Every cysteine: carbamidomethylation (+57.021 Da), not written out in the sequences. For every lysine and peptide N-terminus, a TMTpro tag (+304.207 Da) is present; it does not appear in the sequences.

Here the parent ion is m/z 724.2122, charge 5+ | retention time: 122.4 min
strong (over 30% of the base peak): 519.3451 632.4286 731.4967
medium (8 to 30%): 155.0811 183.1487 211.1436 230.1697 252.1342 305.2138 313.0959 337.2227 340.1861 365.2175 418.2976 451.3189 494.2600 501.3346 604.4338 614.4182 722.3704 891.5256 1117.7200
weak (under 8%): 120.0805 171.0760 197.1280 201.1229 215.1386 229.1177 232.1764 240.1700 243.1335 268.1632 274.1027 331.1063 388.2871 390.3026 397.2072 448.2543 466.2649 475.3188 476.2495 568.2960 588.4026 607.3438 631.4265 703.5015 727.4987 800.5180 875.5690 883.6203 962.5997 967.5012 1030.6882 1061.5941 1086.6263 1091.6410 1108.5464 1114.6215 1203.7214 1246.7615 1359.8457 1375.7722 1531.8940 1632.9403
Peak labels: 120.08 immonium F, 155.08 int. PG, 183.15 int. PL-CO, 197.13 int. TL-H2O, 201.12 int. LD-CO, 211.14 int. PL, 215.14 int. TL, 229.12 int. LD, 243.13 int. LE, 252.13 int. PGP, 268.16 int. GPL, 274.10 int. TGD, 305.21 whole tag, 340.19 int. PLE, 365.22 int. PGPL, 390.30 a1, 397.21 int. GPLE, 418.30 b1, 451.32 y1, 494.26 int. PGPLE, 501.33 b2-H2O, 519.35 b2, 568.30 int. PLELD, 604.43 a3, 607.34 int. PGPLEL, 614.42 b3-H2O, 632.43 b3, 703.50 a4, 731.50 b4, 883.62 y2, 891.53 b5, 1030.69 y3, 1061.59 b7-H2O, 1117.72 y4, 1246.76 y5, 1359.85 y6, 1531.89 y8, 1632.94 y9
Assignment: LTLVCSTAPGPLELDLTGDLESFKK
Confidence: firm
Calculated monoisotopic mass: 3616.0255 Da
Mass error: -0.2 ppm
Share of listed intensity explained: 78%
Cleavages seen: 13 of 24
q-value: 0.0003
Species: Mus musculus
Neutral mass: 3616.025 Da
Stretches of unproven order: S6-L16, G18-D19

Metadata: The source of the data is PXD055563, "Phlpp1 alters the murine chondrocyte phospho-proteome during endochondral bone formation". Species: Mus musculus. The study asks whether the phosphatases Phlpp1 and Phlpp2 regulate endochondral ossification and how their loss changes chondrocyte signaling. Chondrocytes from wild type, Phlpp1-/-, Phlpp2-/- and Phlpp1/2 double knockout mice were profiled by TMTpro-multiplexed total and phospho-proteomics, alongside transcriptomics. Cell lysis in SDS/TEAB, S-trap trypsin digestion, TMTpro labelling, basic pH fractionation into 12 concatenated fractions; part analysed as total proteome, rest Fe-NTA phosphopeptide enriched; nanoLC C18 120 min gradient, Orbitrap Eclipse DDA. Recorded for this sample: material: chondrocytes; extract: total protein (unenriched); fraction: 01. The protease here was trypsin.